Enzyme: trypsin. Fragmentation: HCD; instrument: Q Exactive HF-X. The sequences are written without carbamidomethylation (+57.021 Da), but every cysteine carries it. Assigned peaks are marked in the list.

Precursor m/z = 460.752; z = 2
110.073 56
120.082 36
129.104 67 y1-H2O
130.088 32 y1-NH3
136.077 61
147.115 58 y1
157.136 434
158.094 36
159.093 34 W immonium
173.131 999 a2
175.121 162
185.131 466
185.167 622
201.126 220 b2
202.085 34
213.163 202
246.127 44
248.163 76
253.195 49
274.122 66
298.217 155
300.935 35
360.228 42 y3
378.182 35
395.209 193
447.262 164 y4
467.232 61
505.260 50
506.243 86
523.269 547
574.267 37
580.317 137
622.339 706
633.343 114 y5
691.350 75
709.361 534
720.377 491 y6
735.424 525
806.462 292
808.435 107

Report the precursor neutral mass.
919.489 Da [(m/z − 1.00728) × 2].

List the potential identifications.
SLSWSNVK
ID confidence: 99%
Further peaks fit a co-eluting peptide: LAIVQGYR, charge 2, m/z 460.28; its peaks: y1 = 175.12, b2 = 185.13, b3 = 298.22, y3 = 395.21, y4 = 523.27, y5 = 622.34, y6 = 735.42, y7 = 806.46